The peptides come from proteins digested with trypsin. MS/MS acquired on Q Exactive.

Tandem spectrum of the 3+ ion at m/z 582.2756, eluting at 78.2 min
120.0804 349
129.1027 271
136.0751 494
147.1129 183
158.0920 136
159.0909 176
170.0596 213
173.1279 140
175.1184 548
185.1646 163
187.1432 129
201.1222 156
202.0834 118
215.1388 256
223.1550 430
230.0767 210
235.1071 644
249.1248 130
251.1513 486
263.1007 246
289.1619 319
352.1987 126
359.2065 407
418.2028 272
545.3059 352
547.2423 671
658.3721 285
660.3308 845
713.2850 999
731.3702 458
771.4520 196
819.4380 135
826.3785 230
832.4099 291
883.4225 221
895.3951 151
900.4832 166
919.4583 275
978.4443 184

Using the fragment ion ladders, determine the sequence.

The precursor at m/z 582.2756, charge 3+, has a neutral mass of 1743.805 Da.

y ladder, starting at 19.018 for water plus a proton, read from the C-terminus:
y1 175.1184: +156.1006 = R
y2 289.1619: +114.0435 = N
y3 418.2028: +129.0409 = E
y4 547.2423: +129.0395 = E
y5 660.3308: +113.0885 = L/I
y6 731.3702: +71.0394 = A
y7 832.4099: +101.0397 = T
y8 919.4583: +87.0484 = S
Spacing between the final y ion and MH+: 825.35 = an unread stretch

In the b series, reading runs from the N-terminus and begins at a proton (1.007):
b2 251.1513: +250.1440 = a gap (could be H + L/I, in either order)
b3 352.1987: +101.0474 = T
b 713.2850: +361.0863 = an unread stretch
b 826.3785: +113.0935 = L/I

From these steps alone: (250.1440 Da)T(361.0863 Da)LSTALEENR. Mass does not tell L from I, so L stands for either.

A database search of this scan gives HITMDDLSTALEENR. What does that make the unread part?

250.1440: HI, 250.143 by calculation
361.0863: MDD, 361.094 by calculation
Peptide mass: 1743.810 Da (calculated).

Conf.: 99%
Peak annotations: 713.2850 b_6, 660.3308 y_5, 547.2423 y_4, 175.1184 y_1, 251.1513 b_2, 731.3702 y_6, 223.1550 a_2, 289.1619 y_2, 832.4099 y_7, 919.4583 y_8, 418.2028 y_3, 215.1388 IT internal, 826.3785 b_7, 201.1222 LS internal, 895.3951 b_8-H2O, 173.1279 LS-CO internal, 158.0920 y_1-NH3, 187.1432 IT-CO internal, 352.1987 b_3